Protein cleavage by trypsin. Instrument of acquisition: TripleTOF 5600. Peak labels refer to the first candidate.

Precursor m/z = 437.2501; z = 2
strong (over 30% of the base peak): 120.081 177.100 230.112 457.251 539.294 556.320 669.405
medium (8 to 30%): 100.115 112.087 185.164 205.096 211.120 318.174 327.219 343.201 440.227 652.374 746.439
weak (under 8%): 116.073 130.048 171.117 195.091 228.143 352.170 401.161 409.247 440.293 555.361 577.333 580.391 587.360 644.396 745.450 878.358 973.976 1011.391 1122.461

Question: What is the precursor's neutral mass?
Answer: Mass (neutral) 872.486 Da, computed as (m/z − 1.00728) × 2.

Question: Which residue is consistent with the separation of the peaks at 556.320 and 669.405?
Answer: Observed difference: 113.085. Matching residue: leucine or isoleucine (L/I). Residue mass: 113.084.

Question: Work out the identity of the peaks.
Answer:
556.320 y5
457.251 y4
120.081 imm F
669.405 y6
539.294 y5-17
230.112 y2
177.100 a2
440.227 y4-17
205.096 b2
112.087 imm R-17
652.374 y6-17
228.143 int. AR
644.396 b6

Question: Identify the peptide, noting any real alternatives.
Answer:
* GFLVARPN (98%)

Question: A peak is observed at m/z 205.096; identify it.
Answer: The peak at m/z 205.096 comes from b2, that is, the first 2 residues (GF), charge 1+.

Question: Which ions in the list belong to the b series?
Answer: b2 and b6.

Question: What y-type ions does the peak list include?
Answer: y2, y4, y5 and y6.